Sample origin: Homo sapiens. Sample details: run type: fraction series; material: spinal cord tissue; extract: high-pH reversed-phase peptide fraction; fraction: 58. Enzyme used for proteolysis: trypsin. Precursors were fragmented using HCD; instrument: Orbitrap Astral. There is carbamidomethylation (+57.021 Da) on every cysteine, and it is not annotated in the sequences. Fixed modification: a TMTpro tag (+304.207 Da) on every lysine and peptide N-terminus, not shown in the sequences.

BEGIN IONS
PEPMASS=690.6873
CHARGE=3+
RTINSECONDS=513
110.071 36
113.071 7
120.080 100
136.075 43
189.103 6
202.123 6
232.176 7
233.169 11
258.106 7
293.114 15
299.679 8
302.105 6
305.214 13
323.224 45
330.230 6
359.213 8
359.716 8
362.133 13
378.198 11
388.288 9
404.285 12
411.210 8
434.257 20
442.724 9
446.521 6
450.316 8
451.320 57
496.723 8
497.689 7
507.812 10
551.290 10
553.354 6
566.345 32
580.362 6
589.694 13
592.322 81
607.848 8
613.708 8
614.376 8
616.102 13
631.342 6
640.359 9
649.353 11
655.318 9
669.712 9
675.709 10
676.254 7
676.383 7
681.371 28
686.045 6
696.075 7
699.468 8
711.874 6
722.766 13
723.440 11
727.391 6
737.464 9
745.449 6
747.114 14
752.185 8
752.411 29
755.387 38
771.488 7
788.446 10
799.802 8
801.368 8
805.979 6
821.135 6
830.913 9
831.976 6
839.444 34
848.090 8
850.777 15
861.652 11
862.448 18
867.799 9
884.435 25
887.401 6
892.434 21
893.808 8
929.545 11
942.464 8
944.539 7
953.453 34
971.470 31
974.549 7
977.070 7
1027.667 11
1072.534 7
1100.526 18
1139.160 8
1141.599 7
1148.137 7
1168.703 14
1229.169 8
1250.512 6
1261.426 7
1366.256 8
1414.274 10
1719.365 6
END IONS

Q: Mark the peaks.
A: [(451.320, "y1"), (566.345, "y2"), (681.371, "y3"), (752.411, "y4"), (839.444, "y5"), (434.257, "b1"), (592.322, "b3"), (755.387, "b4"), (884.435, "b5"), (971.470, "b6"), (953.453, "b6-H2O"), (1100.526, "b7-H2O"), (727.391, "a4"), (293.114, "int. YE"), (120.080, "F immonium"), (136.075, "Y immonium"), (305.214, "whole tag")]

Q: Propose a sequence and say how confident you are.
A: ESAYESFLSADDK
Estimated confidence: 99%
Not ruled out: nothing close

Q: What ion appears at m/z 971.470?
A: At m/z 971.470: b6, corresponding to the first 6 residues (ESAYES), charge 1+.